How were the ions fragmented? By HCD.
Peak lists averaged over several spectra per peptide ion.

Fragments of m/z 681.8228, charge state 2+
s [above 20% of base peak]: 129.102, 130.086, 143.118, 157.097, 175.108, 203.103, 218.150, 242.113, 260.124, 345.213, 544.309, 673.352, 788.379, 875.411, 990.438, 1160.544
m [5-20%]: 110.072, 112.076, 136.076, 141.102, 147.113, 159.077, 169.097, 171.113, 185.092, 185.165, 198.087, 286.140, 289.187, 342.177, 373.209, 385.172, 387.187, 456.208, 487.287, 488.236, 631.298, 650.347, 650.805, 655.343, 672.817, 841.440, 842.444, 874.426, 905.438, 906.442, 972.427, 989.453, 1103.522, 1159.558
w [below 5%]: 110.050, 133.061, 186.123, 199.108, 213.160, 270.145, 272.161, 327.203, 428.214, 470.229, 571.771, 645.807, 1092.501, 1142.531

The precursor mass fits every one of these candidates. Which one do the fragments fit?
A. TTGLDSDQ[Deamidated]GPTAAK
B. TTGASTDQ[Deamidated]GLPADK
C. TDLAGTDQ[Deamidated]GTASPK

A, which is TTGLDSDQ[Deamidated]GPTAAK. b and y ion matches: 16 for A, 6 for B and 3 for C.

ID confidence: 0.99
Identified fragments:
y1 +K: 147.11
y2 +A: 218.15
y3 +A: 289.19
y5 +PT: 487.29
y6 +G: 544.31
y7 +Q[Deamidated]: 673.35
y8 +D: 788.38
y9 +S: 875.41
y10 +D: 990.44
y11 +L: 1103.52
y12 +G: 1160.54
y13²⁺ +T: 631.30
b2 +TT: 203.10
b3 +G: 260.12
b4 +L: 373.21
b5 +D: 488.24
y1-H2O: 129.10
y1-NH3: 130.09
y3-NH3: 272.16
y7-H2O: 655.34
y10-H2O: 972.43
y12-H2O: 1142.53
y12-H2O²⁺: 571.77
b2-H2O: 185.09
b3-H2O: 242.11
b5-H2O: 470.23
a2: 175.11
a4: 345.21
parent-H2O²⁺: 672.82
internal GL-CO: 143.12
internal TG: 159.08
internal GL: 171.11
internal PT: 199.11
internal PTA: 270.15
internal GLD: 286.14
internal Q[Deamidated]GPT: 385.17
internal TGLD: 387.19